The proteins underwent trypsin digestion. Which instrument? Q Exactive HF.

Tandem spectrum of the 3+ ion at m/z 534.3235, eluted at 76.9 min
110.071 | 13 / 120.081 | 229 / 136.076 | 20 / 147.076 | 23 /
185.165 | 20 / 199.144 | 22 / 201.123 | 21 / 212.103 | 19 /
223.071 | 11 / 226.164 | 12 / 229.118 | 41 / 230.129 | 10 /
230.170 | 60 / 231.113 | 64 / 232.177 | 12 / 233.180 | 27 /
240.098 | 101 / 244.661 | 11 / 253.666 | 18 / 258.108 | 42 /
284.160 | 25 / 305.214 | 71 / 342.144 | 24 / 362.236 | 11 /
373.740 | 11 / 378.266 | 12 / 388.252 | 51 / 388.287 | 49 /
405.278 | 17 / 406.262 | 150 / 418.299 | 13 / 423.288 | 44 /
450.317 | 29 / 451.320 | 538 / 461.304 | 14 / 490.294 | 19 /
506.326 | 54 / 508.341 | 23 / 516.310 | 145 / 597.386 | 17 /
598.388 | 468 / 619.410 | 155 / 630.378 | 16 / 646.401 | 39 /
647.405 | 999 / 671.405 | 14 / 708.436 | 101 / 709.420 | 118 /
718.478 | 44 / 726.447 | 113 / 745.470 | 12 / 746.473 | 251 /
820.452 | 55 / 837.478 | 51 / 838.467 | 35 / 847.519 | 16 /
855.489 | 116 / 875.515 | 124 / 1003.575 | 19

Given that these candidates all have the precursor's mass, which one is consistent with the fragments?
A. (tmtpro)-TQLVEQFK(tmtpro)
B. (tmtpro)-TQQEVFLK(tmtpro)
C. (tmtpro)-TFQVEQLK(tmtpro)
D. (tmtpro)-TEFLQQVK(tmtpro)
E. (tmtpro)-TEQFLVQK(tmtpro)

Result: A, (tmtpro)-TQLVEQFK(tmtpro). Totals of matched b and y ions: 10 for A, 3 for B, 3 for C, 3 for D and 3 for E.

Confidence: near certain
Fragment assignments:
- y1, 451.32
- y1++, 226.16
- y2, 598.39
- y3, 726.45
- y4, 855.49
- b1, 406.26
- b3, 647.41
- b4, 746.47
- b5, 875.52
- b6, 1003.58
- y3-H2O, 708.44
- y3-NH3, 709.42
- y4-H2O, 837.48
- y4-NH3, 838.47
- b2-H2O, 516.31
- b3-NH3, 630.38
- a1, 378.27
- a2, 506.33
- a3, 619.41
- a4, 718.48
- a5, 847.52
- internal-VE-CO, 201.12
- internal-VE, 229.12
- internal-EQ-H2O, 240.10
- internal-EQ, 258.11
- immonium F, 120.08
- tag ion, 305.21